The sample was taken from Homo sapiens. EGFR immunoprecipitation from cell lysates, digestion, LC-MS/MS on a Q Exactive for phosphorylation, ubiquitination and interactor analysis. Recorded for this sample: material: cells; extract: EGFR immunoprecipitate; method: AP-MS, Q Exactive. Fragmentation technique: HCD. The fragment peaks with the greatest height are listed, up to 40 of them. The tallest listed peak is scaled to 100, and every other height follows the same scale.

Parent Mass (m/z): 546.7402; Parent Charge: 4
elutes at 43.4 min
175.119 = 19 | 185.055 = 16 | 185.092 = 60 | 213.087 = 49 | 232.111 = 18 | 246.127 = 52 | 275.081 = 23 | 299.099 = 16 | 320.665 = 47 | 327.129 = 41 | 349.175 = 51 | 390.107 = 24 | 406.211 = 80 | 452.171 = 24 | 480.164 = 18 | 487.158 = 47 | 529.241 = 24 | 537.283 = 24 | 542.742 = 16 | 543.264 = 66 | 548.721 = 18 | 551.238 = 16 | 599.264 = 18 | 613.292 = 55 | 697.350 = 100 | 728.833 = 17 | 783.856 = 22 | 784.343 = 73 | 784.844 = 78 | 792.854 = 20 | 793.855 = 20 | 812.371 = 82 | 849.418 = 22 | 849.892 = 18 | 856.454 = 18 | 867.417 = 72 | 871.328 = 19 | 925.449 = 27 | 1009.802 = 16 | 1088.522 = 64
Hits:
* PDNC(cam)IQC(cam)AHYIDGPHC(cam)VK (confidence 99%)
Mods: carbamidomethylation on C4, carbamidomethylation on C7 and carbamidomethylation on C16
Elemental formula: C91H138N28O29S3
Theoretical neutral mass: 2182.9347 Da
Matched intensity: 73%
Cleavages seen: 13 of 17
Protein: Epidermal growth factor receptor (EGFR, P00533)
Residues: 576-593
Species: Homo sapiens
Precursor neutral mass: 2182.932 Da
Order not fixed by the main ion series: P1-D2, C7-A8, C16-K18
Annotated peaks: a2 185.092, b2 213.087, int NC(cam) 275.081, y5(2+) 320.665, b3 327.129, y6(2+) 349.175, int DNC(cam) 390.107, y3 406.211, int GPHC(cam) 452.171, b4 487.158, int HYID 529.241, y4 543.264, b9(2+) 548.721, y10(2+) 613.292, y6 697.350, y12(2+) 728.833, y13-H2O(2+) 783.856, y13-NH3(2+) 784.343, y13-NH3(2+)+i 784.844, y13(2+) 792.854, y7 812.371, y8 925.449, y9 1088.522